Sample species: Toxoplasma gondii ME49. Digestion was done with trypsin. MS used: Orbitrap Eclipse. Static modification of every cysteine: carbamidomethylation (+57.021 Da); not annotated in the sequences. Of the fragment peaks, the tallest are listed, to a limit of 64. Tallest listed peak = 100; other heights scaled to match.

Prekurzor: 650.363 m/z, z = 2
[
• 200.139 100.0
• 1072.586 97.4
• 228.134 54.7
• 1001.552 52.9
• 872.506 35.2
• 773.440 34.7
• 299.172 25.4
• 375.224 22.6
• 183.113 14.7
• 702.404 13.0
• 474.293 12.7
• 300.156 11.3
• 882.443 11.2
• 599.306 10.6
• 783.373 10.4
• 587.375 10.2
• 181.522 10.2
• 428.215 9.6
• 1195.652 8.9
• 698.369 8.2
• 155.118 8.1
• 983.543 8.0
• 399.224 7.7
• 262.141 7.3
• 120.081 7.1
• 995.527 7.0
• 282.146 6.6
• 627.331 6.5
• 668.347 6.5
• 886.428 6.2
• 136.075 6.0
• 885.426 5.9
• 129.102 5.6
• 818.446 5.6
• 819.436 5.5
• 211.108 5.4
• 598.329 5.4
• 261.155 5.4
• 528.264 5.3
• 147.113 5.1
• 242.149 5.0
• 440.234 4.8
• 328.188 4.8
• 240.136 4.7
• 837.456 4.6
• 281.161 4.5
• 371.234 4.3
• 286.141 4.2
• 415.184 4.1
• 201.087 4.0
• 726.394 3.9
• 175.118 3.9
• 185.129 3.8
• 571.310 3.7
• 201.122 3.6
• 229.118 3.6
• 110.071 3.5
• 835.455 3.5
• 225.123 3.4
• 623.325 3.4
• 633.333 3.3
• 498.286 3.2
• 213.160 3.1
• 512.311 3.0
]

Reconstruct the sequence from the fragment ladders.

Precursor m/z 650.363, charge 2+, neutral mass 1298.711 Da.

Stepping through the y ions from the C-terminus, beginning from water plus a proton (19.018):
y1 147.113: +128.095 = K
y2 262.141: +115.028 = D
y3 375.224: +113.083 = L/I
y4 474.293: +99.069 = V
y5 587.375: +113.082 = L/I
y6 702.404: +115.029 = D
y7 773.440: +71.036 = A
y8 872.506: +99.066 = V
y9 1001.552: +129.046 = E
y10 1072.586: +71.034 = A
From the last y ion to the intact peptide (MH+): 227.13 = maybe A + R, or L/I + N, or Q + V; order not shown

b series, reading in from the N-terminus, initial value a proton (1.007):
b2 228.134: +227.127 = maybe A + R, or L/I + N, or Q + V; order not shown
b3 299.172: +71.038 = A
b4 428.215: +129.043 = E

Reading, N- to C-terminus: <227.127>AEVADLVLDK (unresolved stretches are given as masses). L = Leu or Ile.

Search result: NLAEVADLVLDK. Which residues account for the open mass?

The gap of 227.127 is NL, calculated 227.127.
Peptide mass: 1298.708 Da (calculated).

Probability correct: 99%
Annotation: y1-H2O (129.102), y1 (147.113), internal LA (185.129), a2 (200.139), internal AE (201.087), internal EV-CO (201.122), b2-NH3 (211.108), internal LV (213.160), b2 (228.134), internal EV (229.118), y2 (262.141), b3-H2O (281.161), b3-NH3 (282.146), internal VAD (286.141), b3 (299.172), internal AEV (300.156), internal DLV (328.188), y3 (375.224), internal VADL (399.224), internal EVAD (415.184), b4 (428.215), y4 (474.293), y5 (587.375), y6 (702.404), y7 (773.440), y8 (872.506), y9-H2O (983.543), y9 (1001.552), y10 (1072.586)